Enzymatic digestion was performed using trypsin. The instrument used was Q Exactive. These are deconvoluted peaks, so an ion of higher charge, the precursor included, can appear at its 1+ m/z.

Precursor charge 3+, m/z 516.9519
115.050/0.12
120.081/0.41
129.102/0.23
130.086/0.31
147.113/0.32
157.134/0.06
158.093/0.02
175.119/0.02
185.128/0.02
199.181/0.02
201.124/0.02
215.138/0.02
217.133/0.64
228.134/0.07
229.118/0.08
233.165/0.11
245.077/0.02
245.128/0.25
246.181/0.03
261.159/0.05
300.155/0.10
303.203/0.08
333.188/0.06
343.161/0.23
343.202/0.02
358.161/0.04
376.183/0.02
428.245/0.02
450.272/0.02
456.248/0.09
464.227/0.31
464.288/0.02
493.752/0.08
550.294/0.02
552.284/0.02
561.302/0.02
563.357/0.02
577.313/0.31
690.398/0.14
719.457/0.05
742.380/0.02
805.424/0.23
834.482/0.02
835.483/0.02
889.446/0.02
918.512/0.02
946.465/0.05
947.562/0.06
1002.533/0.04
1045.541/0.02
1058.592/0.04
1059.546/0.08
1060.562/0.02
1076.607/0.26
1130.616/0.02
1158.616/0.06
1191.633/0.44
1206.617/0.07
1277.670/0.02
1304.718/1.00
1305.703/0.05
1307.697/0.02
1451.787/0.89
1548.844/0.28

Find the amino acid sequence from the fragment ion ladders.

Precursor m/z 516.9519 at 3+ works out to 1547.834 Da neutral mass.

y-ion ladder, read starting at the C-terminus, from H2O plus a proton (19.018):
y1 147.113: +128.095 = K
y2 246.181: +99.068 = V
y3 303.203: +57.022 = G
y4 450.272: +147.069 = F
y5 563.357: +113.085 = L/I
y6 719.457: +156.100 = R
y7 834.482: +115.025 = D
y8 947.562: +113.080 = L/I
y9 1076.607: +129.045 = E
y10 1191.633: +115.026 = D
y11 1304.718: +113.085 = L/I
y12 1451.787: +147.069 = F
MH+ minus the last y ion: 97.05 = P

Peptide: PFLDELDRLFGVK | calculated mass: 1547.835 Da. The steps do not tell L from I, so the letters chosen there are not shown by the ladders.

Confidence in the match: almost certain
Interpreted peaks: imm(F) at 120.081, y1-18 at 129.102, y1-17 at 130.086, y1 at 147.113, LD-28 internal at 201.124, a2 at 217.133, LD internal at 229.118, FL-28 internal at 233.165, DE internal at 245.077, b2 at 245.128, y2 at 246.181, FL internal at 261.159, y3 at 303.203, LDE internal at 358.161, y4 at 450.272, b8^2 at 493.752, b9^2 at 550.294, y5 at 563.357, y6 at 719.457, y7 at 834.482, y7 13C at 835.483, y8 at 947.562, y9-18 at 1058.592, y9 at 1076.607, y10 at 1191.633, y11 at 1304.718, y12 at 1451.787, precursor at 1548.844